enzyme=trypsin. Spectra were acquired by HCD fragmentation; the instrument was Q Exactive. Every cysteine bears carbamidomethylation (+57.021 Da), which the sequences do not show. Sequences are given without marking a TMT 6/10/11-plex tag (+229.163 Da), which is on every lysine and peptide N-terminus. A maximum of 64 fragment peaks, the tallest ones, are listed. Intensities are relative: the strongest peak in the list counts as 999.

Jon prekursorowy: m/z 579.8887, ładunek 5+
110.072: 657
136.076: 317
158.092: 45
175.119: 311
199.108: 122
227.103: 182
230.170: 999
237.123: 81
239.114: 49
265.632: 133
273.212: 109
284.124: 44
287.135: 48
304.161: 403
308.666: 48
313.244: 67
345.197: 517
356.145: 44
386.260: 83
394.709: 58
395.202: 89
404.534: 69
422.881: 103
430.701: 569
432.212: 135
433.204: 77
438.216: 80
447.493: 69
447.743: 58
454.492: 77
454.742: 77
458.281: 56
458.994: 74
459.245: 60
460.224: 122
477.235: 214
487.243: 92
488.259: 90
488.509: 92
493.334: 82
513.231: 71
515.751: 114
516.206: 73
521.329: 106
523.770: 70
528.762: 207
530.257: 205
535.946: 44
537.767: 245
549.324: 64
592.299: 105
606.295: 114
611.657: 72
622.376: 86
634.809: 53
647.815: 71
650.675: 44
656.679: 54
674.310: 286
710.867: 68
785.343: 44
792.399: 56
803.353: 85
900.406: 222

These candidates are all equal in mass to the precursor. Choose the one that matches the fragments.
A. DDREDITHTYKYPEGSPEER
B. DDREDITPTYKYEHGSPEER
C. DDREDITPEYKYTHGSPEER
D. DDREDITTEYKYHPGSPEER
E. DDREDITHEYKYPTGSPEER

Answer: A

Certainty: secure, 99%
Ions assigned:
110.07 → imm. H
136.08 → imm. Y
158.09 → y1-NH3
175.12 → y1
199.11 → int(PE-CO)
227.10 → int(PE)
230.17 → intact tag
239.11 → int(TH)
265.63 → y4++
284.12 → int(PEG)
287.14 → y2-NH3
304.16 → y2
308.67 → b3++
345.20 → b1
356.15 → int(PEE)
404.53 → b8+++
430.70 → b5++
433.20 → y3
438.22 → b9+++
460.22 → b2
487.24 → b6++
493.33 → int(YK-CO)
513.23 → y4-NH3
516.21 → int(DRED)
521.33 → int(YK)
528.76 → b7-H2O++
530.26 → y4
537.77 → b7++
606.30 → b8++
611.66 → b11+++
622.38 → int(TYK)
647.82 → b9-H2O++
674.31 → y6
710.87 → y10++
785.34 → y7-H2O
792.40 → y11++
803.35 → y7
900.41 → y8